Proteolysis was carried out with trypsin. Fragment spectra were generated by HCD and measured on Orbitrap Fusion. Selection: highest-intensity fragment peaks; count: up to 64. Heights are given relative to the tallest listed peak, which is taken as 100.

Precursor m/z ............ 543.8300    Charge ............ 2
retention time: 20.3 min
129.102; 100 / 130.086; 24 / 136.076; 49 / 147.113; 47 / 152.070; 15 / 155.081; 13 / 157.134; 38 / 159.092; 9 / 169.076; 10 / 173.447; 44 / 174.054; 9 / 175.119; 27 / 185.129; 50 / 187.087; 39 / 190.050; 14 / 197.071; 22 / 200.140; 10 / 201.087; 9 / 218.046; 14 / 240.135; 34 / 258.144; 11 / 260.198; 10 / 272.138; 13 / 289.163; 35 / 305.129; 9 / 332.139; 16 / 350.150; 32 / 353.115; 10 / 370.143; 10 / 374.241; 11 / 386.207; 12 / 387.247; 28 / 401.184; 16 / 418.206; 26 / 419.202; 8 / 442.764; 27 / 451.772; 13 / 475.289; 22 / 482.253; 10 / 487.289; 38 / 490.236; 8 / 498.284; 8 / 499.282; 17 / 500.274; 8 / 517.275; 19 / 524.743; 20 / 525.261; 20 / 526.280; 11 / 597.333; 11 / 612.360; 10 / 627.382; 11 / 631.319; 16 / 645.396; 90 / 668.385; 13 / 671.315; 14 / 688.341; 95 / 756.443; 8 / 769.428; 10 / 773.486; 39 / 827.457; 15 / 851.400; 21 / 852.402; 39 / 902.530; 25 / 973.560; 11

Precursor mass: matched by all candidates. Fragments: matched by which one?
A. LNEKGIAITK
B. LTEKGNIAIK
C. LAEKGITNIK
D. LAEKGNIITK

C, i.e. LAEKGITNIK.

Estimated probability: 99%
Peak assignments:
y1 147.113
y2 260.198
y3 374.241
y4 475.289
y6 645.396
y7 773.486
y7++ 387.247
y8 902.530
y8++ 451.772
y9 973.560
y9++ 487.289
b2 185.129
b5 499.282
b6 612.360
b8 827.457
y1-H2O 129.102
y1-NH3 130.086
y6-H2O 627.382
y8-H2O++ 442.764
b5-NH3 482.253
a2 157.134